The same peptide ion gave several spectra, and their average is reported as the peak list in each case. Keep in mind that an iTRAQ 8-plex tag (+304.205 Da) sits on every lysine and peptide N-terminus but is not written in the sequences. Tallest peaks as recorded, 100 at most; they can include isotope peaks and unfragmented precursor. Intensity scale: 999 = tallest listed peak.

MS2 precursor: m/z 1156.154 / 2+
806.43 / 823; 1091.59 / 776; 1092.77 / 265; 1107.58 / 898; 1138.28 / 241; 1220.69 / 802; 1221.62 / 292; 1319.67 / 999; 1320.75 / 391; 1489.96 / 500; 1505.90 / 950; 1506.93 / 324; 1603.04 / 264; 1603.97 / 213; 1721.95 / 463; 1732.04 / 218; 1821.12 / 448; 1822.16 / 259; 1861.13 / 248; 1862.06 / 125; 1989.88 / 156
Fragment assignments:
- b4, 806.43
- y7, 1091.59
- y7 M+1, 1092.77
- b7, 1107.58
- b8, 1220.69
- b8 M+1, 1221.62
- b9, 1319.67
- b9 M+1, 1320.75
- b11, 1489.96
- y11, 1505.90
- y11 M+1, 1506.93
- b12, 1603.04
- b12 M+1, 1603.97
- y13, 1721.95
- b13, 1732.04
- y14, 1821.12
- y14 M+1, 1822.16
- b14, 1861.13
- b14 M+1, 1862.06
First choice: WVTDSDVIVGILEEK
P(correct): 99%
Alternatives: none in contention
Modifications: only the fixed ones | Molecular formula: C91[13C]14H171N23[15N]2O32 | Theoretical neutral mass: 2310.2932 Da | Protein: Glutathione S-transferase DHAR1, mitochondrial (DHAR1, Q9FWR4) | Position in protein: 69-83 | Taxon: Arabidopsis thaliana

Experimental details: The specimen is from Arabidopsis thaliana. Fragmentation used: CID. MS2 resolution: low (0.5 m/z tolerance).